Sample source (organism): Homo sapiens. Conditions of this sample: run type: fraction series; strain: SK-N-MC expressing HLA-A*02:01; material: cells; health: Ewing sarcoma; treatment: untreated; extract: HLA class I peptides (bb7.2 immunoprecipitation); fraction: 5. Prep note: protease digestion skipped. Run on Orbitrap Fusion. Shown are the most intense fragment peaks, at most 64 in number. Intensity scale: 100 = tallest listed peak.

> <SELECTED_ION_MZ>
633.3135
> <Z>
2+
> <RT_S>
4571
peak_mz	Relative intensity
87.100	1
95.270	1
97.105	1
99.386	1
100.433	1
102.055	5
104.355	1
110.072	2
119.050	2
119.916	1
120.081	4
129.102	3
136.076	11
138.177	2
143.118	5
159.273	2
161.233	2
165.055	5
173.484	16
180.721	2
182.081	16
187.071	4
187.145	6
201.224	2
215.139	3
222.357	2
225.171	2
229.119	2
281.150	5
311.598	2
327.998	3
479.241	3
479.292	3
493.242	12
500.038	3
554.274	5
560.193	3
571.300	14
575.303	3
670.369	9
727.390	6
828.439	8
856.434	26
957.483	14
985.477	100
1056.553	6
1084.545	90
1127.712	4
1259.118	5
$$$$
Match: RLWDVGEEVY - 99%
Chemical formula: C58H84N14O18
Monoisotopic mass: 1264.6088 Da
Error: +2.9 ppm
Explained intensity: 78%
Backbone bonds with an ion: 6 of 9
Neutral mass: 1264.612 Da
Order not fixed by the main ion series: R1-D4
Fragment ions:
102.06  immonium E
136.08  immonium Y
182.08  y1
187.07  int. GE
229.12  int. EV
281.15  y2
493.24  b8^2
554.27  b4-NH3
571.30  b4
670.37  b5
727.39  b6
828.44  a7
856.43  b7
957.48  a8
985.48  b8
1056.55  a9
1084.55  b9